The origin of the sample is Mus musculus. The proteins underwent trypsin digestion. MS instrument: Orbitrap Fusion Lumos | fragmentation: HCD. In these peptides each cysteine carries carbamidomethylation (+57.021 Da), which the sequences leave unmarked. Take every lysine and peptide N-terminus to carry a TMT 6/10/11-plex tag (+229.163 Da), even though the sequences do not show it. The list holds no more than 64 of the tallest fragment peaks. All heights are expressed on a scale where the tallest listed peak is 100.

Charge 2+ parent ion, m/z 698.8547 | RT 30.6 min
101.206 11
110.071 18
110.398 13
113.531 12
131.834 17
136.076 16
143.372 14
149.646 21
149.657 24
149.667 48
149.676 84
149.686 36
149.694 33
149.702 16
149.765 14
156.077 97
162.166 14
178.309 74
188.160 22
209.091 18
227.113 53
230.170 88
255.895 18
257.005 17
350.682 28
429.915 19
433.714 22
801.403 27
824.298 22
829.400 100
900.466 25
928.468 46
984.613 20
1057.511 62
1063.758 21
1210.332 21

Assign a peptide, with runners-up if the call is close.
NGGNQEVEIAH
Probability correct: 99%

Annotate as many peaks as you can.
b6 829.400, y1 156.077, whole tag 230.170, b8 1057.511, y2 227.113, b7 928.468, a6 801.403, imm(H) 110.071

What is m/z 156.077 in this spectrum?
m/z 156.077 is identified as y1, representing the last residue (H), charge 1+.

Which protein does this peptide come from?
cAMP-dependent protein kinase type II-alpha regulatory subunit (Prkar2a, P12367), residues 316 to 326.

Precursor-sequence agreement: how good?
Expected m/z 698.8545; deviation +0.2 ppm.

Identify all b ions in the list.
b6, b7 and b8.